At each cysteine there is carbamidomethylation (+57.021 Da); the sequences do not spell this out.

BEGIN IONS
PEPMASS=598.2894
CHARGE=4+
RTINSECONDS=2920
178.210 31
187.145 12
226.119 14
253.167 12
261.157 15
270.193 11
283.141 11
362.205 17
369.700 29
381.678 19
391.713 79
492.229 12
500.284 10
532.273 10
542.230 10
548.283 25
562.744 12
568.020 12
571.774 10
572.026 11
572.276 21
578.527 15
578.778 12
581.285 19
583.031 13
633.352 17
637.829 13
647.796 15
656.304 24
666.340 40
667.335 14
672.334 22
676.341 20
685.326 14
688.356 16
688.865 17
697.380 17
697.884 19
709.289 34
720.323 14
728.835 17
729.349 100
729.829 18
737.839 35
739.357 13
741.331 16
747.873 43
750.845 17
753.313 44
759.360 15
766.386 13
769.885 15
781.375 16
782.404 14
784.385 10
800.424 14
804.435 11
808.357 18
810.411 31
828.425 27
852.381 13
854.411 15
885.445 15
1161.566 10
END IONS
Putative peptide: LRTEGDGVYTLNNEKQWTNK with an aluminium ion in place of three protons (+23.958 Da); the site is not settled (prob. 0.90)
Neutral mass: 2389.128 Da
Peak annotations:
253.167 → b2-NH3
261.157 → y2
270.193 → b2
362.205 → y3
500.284 → b4
548.283 → y4
572.276 → b15³⁺
581.285 → y9²⁺
637.829 → y10²⁺
676.341 → y5
688.356 → y11²⁺
720.323 → b13-H2O²⁺
753.313 → b7
769.885 → y12²⁺
804.435 → y6
810.411 → y13-H2O²⁺
852.381 → b8
1161.566 → y9

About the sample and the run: In terms of species, the sample is from Macaca mulatta. Experimental condition: material: depleted plasma; health: cortical injury of primary motor cortex; time: 14 days after injury (before second infusion). Digestion protease: trypsin. Instrument: Orbitrap Fusion Lumos; fragmentation: HCD.